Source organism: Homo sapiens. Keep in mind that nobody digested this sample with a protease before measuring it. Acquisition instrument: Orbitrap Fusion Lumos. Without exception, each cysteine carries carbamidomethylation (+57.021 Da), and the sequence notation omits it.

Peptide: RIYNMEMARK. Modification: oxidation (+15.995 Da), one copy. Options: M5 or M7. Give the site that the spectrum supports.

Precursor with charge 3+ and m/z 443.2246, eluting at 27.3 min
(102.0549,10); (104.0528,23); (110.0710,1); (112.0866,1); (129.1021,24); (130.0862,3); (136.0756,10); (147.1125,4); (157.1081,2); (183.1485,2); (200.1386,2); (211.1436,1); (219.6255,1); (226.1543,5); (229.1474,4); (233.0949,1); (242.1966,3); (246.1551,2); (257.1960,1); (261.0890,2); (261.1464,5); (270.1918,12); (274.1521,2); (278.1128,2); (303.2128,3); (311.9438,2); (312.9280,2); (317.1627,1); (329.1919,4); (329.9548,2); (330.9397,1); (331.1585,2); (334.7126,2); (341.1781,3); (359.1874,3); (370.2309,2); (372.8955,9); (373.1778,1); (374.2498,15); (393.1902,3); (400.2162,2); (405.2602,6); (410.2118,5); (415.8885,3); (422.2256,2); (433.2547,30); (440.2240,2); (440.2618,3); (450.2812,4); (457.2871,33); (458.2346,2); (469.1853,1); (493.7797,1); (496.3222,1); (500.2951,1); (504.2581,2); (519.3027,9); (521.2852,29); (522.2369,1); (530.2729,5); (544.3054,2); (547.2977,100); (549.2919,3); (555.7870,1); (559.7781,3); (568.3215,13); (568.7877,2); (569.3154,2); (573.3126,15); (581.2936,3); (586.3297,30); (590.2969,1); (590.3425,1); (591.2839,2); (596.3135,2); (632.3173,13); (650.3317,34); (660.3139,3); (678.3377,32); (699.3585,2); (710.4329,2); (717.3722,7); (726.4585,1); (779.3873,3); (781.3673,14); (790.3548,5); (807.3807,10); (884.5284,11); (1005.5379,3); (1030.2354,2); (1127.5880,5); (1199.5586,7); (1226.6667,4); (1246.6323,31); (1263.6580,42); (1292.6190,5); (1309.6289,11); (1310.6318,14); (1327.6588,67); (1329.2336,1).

Modification site M7, peptide RIYNMEM(ox)ARK. y_4 at 521.2852, y_5 at 650.3317 and b_5 at 678.3377: consistent with M7, not with M5.

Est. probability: 99%
Labelled peaks: immonium E 102.0549, immonium M 104.0528, immonium R-17 112.0866, y_1-18 129.1021, y_1-17 130.0862, immonium Y 136.0756, y_1 147.1125, y_4-64^2 229.1474, internal ME-28 233.0949, a_2 242.1966, internal ME 261.0890, y_4^2 261.1464, b_2 270.1918, b_4^2 274.1521, internal YN 278.1128, y_2 303.2128, b_5-17^2 331.1585, y_3 374.2498, a_3 405.2602, b_3 433.2547, y_4-64 457.2871, y_4-17 504.2581, a_4 519.3027, y_4 521.2852, internal IYNM 522.2369, b_4-17 530.2729, b_4 547.2977, y_5-64 586.3297, b_9^2 591.2839, y_5-18 632.3173, y_5 650.3317, b_5 678.3377, y_6-64 717.3722, a_6 779.3873, y_6 781.3673, b_6-17 790.3548, b_6 807.3807, precursor 1327.6588